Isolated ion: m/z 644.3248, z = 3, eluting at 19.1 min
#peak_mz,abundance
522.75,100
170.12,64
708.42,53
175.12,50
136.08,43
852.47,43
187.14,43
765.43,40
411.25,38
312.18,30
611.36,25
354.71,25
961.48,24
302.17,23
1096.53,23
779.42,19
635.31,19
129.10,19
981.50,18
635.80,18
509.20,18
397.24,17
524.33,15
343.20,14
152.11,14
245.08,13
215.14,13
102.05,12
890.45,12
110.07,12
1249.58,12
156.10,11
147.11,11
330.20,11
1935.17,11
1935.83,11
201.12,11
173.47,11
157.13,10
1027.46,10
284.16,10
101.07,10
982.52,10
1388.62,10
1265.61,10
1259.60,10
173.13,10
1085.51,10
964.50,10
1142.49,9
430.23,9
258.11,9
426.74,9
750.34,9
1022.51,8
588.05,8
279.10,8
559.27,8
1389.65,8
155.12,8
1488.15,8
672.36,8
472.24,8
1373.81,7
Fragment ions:
y1 +R 175.12
y2 +H 312.18
y3 +V 411.25
y4 +I 524.33
y5 +S 611.36
y6 +P 708.42
y6++ 354.71
y7 +G 765.43
y8 +S 852.47
y8++ 426.74
y9 +E 981.50
y10 +D 1096.53
y11 +Y 1259.60
y12 +E 1388.62
b2 +IS 201.12
b5 +K[hydroxyisobutyryl]QE 672.36
y9-NH3 964.50
y13-NH3++ 750.34
b3-H2O 397.24
a2 173.13
int(DE) 245.08
int(QE) 258.11
int(YD) 279.10
int(SK[hydroxyisobutyryl]-H2O) 284.16
int(SK[hydroxyisobutyryl]) 302.17
int(K[hydroxyisobutyryl]Q) 343.20
int(SK[hydroxyisobutyryl]Q) 430.23
int(K[hydroxyisobutyryl]QE) 472.24
int(SK[hydroxyisobutyryl]QE) 559.27
int(K[hydroxyisobutyryl]QEY) 635.31
Imm-Q 101.07
Imm-E 102.05
Imm-H 110.07
Imm-Y 136.08
Putative IDs:
1. ISK[hydroxyisobutyryl]QEYDESGPSIVHR (0.90)
Modified residues: hydroxyisobutyrylation on K3
Molecular formula: C83H131N23O30
Precursor error: +4.8 ppm
Intensity explained: 55%
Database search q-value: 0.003
Observed mass: 1929.953 Da
Residues the ladder does not order: I1-S2, K3-Q4

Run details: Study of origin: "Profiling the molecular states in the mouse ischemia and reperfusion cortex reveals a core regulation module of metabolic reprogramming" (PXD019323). Species: Mus musculus. Proteolytic enzyme: trypsin. Instrument used: Q Exactive Plus. Fragmentation used: HCD.